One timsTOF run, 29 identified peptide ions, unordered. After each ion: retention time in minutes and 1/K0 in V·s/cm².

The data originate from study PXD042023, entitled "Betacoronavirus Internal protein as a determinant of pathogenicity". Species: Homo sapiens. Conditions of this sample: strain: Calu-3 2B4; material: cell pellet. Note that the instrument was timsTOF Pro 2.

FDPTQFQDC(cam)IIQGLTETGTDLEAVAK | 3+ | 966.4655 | 58.3 min | 1.120
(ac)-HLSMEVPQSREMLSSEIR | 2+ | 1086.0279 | 45.3 min | 1.209
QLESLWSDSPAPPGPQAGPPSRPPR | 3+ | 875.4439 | 48.5 min | 0.974
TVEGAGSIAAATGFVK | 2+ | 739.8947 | 45.4 min | 1.113
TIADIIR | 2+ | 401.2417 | 43.7 min | 0.763
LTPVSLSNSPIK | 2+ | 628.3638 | 44.1 min | 0.927
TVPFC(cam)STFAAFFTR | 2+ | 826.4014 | 55.5 min | 1.074
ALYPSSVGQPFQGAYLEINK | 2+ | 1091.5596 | 50.0 min | 1.212
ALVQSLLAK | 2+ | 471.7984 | 47.1 min | 0.841
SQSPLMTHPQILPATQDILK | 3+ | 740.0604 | 52.1 min | 0.921
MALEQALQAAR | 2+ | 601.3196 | 42.6 min | 0.903
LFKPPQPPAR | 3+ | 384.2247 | 45.2 min | 0.786
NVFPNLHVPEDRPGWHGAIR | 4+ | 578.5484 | 54.2 min | 0.858
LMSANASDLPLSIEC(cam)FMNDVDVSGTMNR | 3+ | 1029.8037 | 57.2 min | 1.073
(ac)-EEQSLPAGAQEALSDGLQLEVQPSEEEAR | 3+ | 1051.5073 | 57.1 min | 1.237
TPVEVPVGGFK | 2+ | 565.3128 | 43.4 min | 0.854
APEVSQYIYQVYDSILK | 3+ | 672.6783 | 56.6 min | 0.903
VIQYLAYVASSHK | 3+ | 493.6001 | 49.4 min | 0.804
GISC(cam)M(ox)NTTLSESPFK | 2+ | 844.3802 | 42.4 min | 1.058
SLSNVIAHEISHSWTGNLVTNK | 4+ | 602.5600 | 54.9 min | 0.836
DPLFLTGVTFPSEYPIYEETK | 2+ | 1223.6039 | 55.0 min | 1.317
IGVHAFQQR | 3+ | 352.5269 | 45.1 min | 0.708
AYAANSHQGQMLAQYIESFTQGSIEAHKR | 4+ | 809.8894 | 56.3 min | 0.979
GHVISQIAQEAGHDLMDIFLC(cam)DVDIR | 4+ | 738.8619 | 58.1 min | 0.871
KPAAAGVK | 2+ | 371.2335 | 37.4 min | 0.722
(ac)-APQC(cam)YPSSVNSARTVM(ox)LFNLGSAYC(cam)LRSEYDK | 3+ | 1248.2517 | 51.2 min | 1.250
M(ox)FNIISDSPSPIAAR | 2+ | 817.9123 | 47.1 min | 1.042
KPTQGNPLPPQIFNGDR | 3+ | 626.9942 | 47.7 min | 0.816
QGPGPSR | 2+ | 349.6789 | 21.2 min | 0.699